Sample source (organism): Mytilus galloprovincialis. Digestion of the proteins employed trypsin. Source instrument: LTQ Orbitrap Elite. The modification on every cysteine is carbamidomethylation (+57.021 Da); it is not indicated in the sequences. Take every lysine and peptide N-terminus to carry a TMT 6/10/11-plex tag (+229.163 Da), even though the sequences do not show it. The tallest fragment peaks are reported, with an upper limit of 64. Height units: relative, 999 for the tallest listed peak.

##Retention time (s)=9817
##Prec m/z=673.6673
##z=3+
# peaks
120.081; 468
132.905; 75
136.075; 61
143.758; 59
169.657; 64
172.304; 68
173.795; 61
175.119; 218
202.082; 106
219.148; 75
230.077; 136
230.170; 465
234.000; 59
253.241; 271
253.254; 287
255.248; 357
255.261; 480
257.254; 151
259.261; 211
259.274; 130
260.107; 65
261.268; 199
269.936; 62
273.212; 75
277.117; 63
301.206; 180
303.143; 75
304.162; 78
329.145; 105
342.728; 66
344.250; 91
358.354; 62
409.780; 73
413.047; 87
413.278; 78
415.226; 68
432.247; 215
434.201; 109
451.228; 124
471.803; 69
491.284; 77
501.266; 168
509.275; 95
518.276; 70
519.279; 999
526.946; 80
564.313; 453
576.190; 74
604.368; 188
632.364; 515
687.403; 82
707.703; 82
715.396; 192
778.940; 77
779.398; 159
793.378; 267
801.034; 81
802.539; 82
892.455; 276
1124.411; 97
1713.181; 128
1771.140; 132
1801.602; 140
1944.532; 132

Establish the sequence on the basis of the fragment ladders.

Neutral mass 2017.980 Da (precursor m/z 673.6673, 3+).

The y series goes from the C-terminus, and its starting value is water plus a proton (19.018):
y1 175.119: +156.101 = R
y2 304.162: +129.043 = E
y3 451.228: +147.066 = F
y4 564.313: +113.085 = L/I
y6 793.378: +229.065 = a mass that would fit D + N
y7 892.455: +99.077 = V
What is left from the last y ion to MH+: 1126.53 = a gap, left open

Stepping through the b ions from the N-terminus, beginning from a proton (1.007):
b1 301.206: +300.199 = A with the terminal +229.16
b2 432.247: +131.041 = M
b3 519.279: +87.032 = S
b4 632.364: +113.085 = L/I
b5 779.398: +147.034 = M(+15.99)

Across the two ladders, b 779.398 to the complement of y 892.455: 348.14 = a gap, left open

So far the sequence reads AMSLM[+15.9949][348.14]V[229.065]LFER, with masses in place of the unread parts. Read L as L or I.

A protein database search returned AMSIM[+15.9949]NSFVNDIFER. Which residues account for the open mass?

NSF accounts for the 348.14 gap (calc. 348.143).
ND accounts for the 229.065 gap (calc. 229.070).
Its calculated mass is 2017.980 Da, and the precursor gives 2017.980.

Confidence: confident, 99%
Fragment ions: 120.08 imm F | 175.12 y1 | 202.08 int. NS | 230.08 int. ND | 230.17 intact tag | 273.21 a1 | 277.12 int. FE | 301.21 b1 | 304.16 y2 | 329.15 int. VND | 432.25 b2 | 434.20 y3-NH3 | 451.23 y3 | 491.28 a3 | 501.27 b3-H2O | 519.28 b3 | 564.31 y4 | 604.37 a4 | 632.36 b4 | 715.40 b5-CH4SO | 779.40 b5 | 793.38 y6 | 892.46 y7